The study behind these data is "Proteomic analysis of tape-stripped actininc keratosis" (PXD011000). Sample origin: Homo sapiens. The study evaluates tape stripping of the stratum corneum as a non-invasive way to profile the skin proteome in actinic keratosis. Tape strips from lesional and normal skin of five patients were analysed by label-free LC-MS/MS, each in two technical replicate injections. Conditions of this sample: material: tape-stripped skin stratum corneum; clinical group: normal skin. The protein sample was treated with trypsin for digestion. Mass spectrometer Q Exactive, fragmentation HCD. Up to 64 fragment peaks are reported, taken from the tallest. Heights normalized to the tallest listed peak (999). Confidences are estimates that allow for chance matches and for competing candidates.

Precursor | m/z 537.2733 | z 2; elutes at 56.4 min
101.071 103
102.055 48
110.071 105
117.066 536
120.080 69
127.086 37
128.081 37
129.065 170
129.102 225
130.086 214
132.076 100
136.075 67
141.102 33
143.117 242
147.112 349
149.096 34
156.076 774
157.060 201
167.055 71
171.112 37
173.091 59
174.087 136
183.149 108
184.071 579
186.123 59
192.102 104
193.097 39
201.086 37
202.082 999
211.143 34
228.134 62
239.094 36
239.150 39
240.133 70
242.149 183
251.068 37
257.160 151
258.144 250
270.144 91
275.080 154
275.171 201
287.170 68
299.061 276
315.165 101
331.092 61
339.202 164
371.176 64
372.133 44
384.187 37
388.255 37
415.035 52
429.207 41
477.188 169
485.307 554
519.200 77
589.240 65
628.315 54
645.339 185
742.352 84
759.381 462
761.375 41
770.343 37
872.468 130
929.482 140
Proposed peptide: (+57.02)-SGINC(+57.02)PIQK
Certainty: strong, 90%
Modifications: carbamidomethylation on the N-terminus and carbamidomethylation on C5
Backbone bonds with an ion: 8 of 8
Taxon: Homo sapiens
Observed mass: 1072.532 Da
Marked peaks: {"101.071": "imm Q", "117.066": "a1", "129.102": "y1-H2O", "130.086": "y1-NH3", "143.117": "int. GI-CO", "147.112": "y1", "171.112": "int. GI", "174.087": "a2", "183.149": "int. PI-CO", "184.071": "b2-H2O", "202.082": "b2", "211.143": "int. PI", "228.134": "int. IN", "242.149": "int. IQ", "257.160": "y2-H2O", "258.144": "y2-NH3", "275.080": "int. NC(+57.02)", "275.171": "y2", "287.170": "a3", "315.165": "b3", "339.202": "int. PIQ", "371.176": "int. C(+57.02)PI", "372.133": "int. NC(+57.02)P", "388.255": "y3", "429.207": "b4", "485.307": "y4", "589.240": "b5", "628.315": "y5-NH3", "645.339": "y5", "742.352": "y6-NH3", "759.381": "y6", "872.468": "y7", "929.482": "y8"}